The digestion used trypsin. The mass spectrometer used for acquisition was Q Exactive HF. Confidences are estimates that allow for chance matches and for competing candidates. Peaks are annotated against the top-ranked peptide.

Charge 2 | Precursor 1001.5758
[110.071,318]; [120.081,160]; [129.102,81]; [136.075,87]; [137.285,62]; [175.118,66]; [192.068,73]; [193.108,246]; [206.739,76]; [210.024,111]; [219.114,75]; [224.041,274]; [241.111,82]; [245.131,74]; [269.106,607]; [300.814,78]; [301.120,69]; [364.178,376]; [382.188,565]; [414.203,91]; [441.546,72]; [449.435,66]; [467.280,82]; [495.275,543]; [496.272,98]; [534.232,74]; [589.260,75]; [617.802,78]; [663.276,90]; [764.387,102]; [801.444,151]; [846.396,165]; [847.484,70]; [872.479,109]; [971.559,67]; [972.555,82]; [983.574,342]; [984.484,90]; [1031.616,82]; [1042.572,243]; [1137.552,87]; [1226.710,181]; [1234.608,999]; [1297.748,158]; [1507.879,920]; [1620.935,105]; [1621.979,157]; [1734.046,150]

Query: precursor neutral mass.
Taking the proton mass 1.00728 off the m/z and then multiplying by 2 gives 2001.137 Da.

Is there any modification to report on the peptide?
The answer is no.

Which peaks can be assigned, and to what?
175.118 y1 +R, 801.444 y7, 872.479 y8 +A, 971.559 y9 +V, 1042.572 y10 +A, 1226.710 y12 +AL, 1297.748 y13 +A, 1507.879 y15 +PI, 1734.046 y17 +IL, 269.106 b2 +HM, 382.188 b3 +I, 495.275 b4 +L, 847.484 b8, 1031.616 b10 +LA, 364.178 b3-H2O, 241.111 a2, 467.280 a4, 245.131 internal MI, 110.071 immonium H, 972.555 y9 iso1

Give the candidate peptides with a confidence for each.
HMILPIAALAVAPTTEVVR, probability 99%

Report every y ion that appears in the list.
y1, y7, y8, y9, y10, y12, y13, y15 and y17.

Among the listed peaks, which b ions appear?
b2, b3, b4, b8 and b10.

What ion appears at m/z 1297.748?
The peak at m/z 1297.748 is y13: the last 13 residues (AALAVAPTTEVVR), charge 1+.